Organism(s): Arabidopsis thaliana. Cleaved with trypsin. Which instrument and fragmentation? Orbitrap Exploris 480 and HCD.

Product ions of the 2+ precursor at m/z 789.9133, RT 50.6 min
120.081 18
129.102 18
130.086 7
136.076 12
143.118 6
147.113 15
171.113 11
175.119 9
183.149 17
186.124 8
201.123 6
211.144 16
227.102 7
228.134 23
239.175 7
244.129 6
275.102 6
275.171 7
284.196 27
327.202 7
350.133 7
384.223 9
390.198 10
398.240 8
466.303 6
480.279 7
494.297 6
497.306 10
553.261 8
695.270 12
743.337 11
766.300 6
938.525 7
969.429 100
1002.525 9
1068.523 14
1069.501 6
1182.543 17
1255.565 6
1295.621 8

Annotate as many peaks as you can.
147.113 is y1 +K | 275.171 is y3 +AG | 390.198 is y4 +D | 553.261 is y5 +Y | 743.337 is y6 +W(+3.99) | 969.429 is y8 +PE | 1182.543 is y10 +NV | 1295.621 is y11 +I | 171.113 is b2 +IG | 284.196 is b3 +I | 129.102 is y1-H2O | 130.086 is y1-NH3 | 186.124 is y2-H2O | 494.297 is b5-NH3 | 143.118 is a2 | 227.102 is internal-PE | 228.134 is internal-IN | 327.202 is internal-INV | 350.133 is internal-YDA | 398.240 is internal-GIIN | 695.270 is internal-PEW(+3.99)YD | 766.300 is internal-PEW(+3.99)YDA | 136.076 is immonium Y

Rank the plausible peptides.
1. IGIINVPEW(+3.99)YDAGK, 0.90